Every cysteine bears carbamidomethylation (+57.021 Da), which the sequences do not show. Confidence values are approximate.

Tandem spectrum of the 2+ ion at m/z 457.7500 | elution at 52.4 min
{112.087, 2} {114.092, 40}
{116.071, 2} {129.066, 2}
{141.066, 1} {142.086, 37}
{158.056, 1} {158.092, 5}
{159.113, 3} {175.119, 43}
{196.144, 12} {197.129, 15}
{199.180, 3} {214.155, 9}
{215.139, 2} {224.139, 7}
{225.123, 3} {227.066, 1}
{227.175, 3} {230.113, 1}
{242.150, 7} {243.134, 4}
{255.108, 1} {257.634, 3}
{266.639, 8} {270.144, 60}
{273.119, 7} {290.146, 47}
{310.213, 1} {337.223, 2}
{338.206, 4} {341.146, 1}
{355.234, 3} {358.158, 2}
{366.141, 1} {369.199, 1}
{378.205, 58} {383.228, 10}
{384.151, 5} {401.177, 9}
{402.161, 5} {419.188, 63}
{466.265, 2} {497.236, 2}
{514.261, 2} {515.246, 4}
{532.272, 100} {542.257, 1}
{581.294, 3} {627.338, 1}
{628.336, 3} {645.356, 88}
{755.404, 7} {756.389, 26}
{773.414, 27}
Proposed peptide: [+42.0106]-VQLLEDR
P(correct): 50%
Other contenders: [+42.0106]-VQLIEDR - 50%
Measured neutral mass: 913.485 Da
What each peak is for the leading candidate: 175.119 = y1 | 290.146 = y2 | 419.188 = y3 | 532.272 = y4 | 266.639 = y4²⁺ | 645.356 = y5 | 773.414 = y6 | 142.086 = b1 | 270.144 = b2 | 383.228 = b3 | 158.092 = y1-NH3 | 273.119 = y2-NH3 | 401.177 = y3-H2O | 402.161 = y3-NH3 | 514.261 = y4-H2O | 515.246 = y4-NH3 | 257.634 = y4-H2O²⁺ | 755.404 = y6-H2O | 756.389 = y6-NH3 | 378.205 = y6-H2O²⁺ | 114.092 = a1 | 242.150 = a2 | 355.234 = a3 | 199.180 = LL-CO internal | 215.139 = LE-CO internal | 225.123 = LE-H2O internal | 227.175 = LL internal | 243.134 = LE internal | 358.158 = LED internal | 112.087 = imm. R-NH3

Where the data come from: This one is from Homo sapiens. Protein cleavage by trypsin. The experiment used HCD for fragmentation.